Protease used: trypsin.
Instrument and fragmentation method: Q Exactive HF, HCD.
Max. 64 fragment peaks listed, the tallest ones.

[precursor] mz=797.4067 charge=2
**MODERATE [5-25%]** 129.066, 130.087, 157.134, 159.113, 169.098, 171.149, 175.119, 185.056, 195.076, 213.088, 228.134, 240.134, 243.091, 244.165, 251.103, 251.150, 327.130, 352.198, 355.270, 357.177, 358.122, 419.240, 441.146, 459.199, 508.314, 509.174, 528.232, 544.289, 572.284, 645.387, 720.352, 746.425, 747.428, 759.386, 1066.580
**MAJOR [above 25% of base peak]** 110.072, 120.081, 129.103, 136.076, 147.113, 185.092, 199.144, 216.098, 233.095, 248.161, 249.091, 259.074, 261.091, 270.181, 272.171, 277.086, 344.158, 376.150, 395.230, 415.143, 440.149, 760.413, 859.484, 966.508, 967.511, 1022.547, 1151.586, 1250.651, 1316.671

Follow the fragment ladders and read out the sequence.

The neutral mass calculated from the precursor m/z 797.4067 and charge 2+ is 1592.799 Da.

y series, read from the C-terminus, starting from water plus a proton (19.018):
y1 175.119: +156.101 = R
y2 272.171: +97.052 = P
y3 419.240: +147.069 = F
y ion 760.413: +341.173 = an unassigned stretch
y ion 859.484: +99.071 = V
y ion 1022.547: +163.063 = Y
y ion 1151.586: +129.039 = E
y ion 1250.651: +99.065 = V
Whole peptide (MH+) minus the last y ion: 343.16 = an unassigned stretch

Starting from a proton (1.007), the b series reads from the N-terminus:
b2 216.098: +215.091 = a gap consistent with N + T, or Q + S
b3 344.158: +128.060 = Q

The steps fix <gap 215.091>QVEYV<gap 341.173>FPR, where a mass stands for residues that they leave open.

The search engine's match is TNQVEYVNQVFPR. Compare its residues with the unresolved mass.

215.091 Da is TN, whose residues add up to 215.091.
341.173 Da is NQV, whose residues add up to 341.170.
Whole peptide: calculated 1592.795 Da, measured 1592.799.

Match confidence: very strong
Fragment matches:
- 120.08: imm F
- 136.08: imm Y
- 175.12: y(1)+
- 216.10: b(2)+
- 272.17: y(2)+
- 327.13: b(3)-NH3+
- 344.16: b(3)+
- 357.18: internal-QVE
- 419.24: y(3)+
- 760.41: y(6)+
- 859.48: y(7)+
- 1022.55: y(8)+
- 1151.59: y(9)+
- 1250.65: y(10)+